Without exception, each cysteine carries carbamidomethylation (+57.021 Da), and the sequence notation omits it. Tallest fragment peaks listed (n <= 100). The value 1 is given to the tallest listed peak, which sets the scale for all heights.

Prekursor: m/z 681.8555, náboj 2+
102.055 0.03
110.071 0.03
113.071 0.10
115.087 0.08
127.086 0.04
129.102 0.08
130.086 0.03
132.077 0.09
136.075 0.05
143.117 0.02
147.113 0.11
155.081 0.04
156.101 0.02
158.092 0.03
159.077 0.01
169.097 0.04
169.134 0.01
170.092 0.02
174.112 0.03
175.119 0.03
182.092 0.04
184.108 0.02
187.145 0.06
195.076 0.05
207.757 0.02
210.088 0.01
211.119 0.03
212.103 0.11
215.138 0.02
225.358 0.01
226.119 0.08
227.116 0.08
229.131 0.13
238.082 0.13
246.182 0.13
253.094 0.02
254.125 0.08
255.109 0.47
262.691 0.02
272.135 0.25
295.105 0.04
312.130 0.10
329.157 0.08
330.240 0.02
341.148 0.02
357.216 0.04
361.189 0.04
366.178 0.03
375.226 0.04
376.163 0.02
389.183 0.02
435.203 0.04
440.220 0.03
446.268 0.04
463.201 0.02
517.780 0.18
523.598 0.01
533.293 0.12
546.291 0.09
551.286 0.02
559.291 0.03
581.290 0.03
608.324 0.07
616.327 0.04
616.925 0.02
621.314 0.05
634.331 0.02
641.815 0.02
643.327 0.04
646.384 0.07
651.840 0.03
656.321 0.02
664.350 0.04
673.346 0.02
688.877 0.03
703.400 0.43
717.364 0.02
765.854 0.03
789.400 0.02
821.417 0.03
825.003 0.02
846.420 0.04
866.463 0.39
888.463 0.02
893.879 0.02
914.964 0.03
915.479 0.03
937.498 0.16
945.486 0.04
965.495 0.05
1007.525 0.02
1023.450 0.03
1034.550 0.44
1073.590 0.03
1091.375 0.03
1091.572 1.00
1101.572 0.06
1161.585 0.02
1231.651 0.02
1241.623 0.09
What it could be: {"NR(cit)GPAYGLSAEVK": 0.99}
Molecular formula: C59H95N17O20; Matched intensity: 64%; Backbone bonds with an ion: 10 of 12; From protein: Calponin-1 (CNN1, P51911); Location: 7-19
Identified fragments: 147.11 = y1+, 246.18 = y2+, 375.23 = y3+, 533.29 = y5+, 646.38 = y6+, 703.40 = y7+, 866.46 = y8+, 937.50 = y9+, 1034.55 = y10+, 517.78 = y10++, 1091.57 = y11+, 546.29 = y11++, 272.14 = b2+, 329.16 = b3+, 129.10 = y1-H2O+, 130.09 = y1-NH3+, 357.22 = y3-H2O+, 254.13 = b2-H2O+, 255.11 = b2-NH3+, 312.13 = b3-NH3+, 673.35 = precursor-NH3++, 127.09 = int(GP-CO), 155.08 = int(GP), 159.08 = int(SA), 169.10 = int(PA), 226.12 = int(GPA), 389.18 = int(GPAY), 102.06 = imm. E, 136.08 = imm. Y

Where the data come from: The origin of the sample is Homo sapiens. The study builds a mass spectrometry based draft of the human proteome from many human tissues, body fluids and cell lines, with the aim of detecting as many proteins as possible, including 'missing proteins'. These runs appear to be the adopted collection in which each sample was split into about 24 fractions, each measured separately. Peptides were fragmented with HCD.